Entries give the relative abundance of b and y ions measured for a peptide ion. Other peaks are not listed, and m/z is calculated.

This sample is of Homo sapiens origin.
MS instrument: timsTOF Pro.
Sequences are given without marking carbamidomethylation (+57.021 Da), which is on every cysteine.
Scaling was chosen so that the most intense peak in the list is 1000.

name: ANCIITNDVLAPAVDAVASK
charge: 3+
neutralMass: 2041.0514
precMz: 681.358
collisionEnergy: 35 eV
346.118 : 502 b3
404.250 : 719 y4
429.240 : 710 y9 2+
459.202 : 330 b4
572.286 : 539 b5
590.314 : 348 y6
628.348 : 100 y13 2+
673.334 : 471 b6
689.383 : 1000 y7
760.420 : 430 y8
787.377 : 285 b7
792.436 : 403 y16 2+
857.473 : 434 y9
902.404 : 308 b8
928.510 : 226 y10
1001.472 : 375 b9
1041.594 : 136 y11
//

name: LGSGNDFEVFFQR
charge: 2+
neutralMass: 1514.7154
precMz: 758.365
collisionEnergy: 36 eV
303.178 : 378 y2
450.246 : 350 y3
544.236 : 75 b6
597.314 : 437 y4
696.383 : 453 y5
825.425 : 287 y6
919.416 : 220 b9
972.494 : 1000 y7
1066.484 : 134 b10
1087.521 : 476 y8
1345.617 : 307 y11
//

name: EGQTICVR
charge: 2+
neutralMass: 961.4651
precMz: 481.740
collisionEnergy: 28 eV
434.218 : 792 y3
529.262 : 458 b5
547.302 : 408 y4
648.350 : 1000 y5
776.408 : 233 y6
788.361 : 483 b7
833.430 : 483 y7
//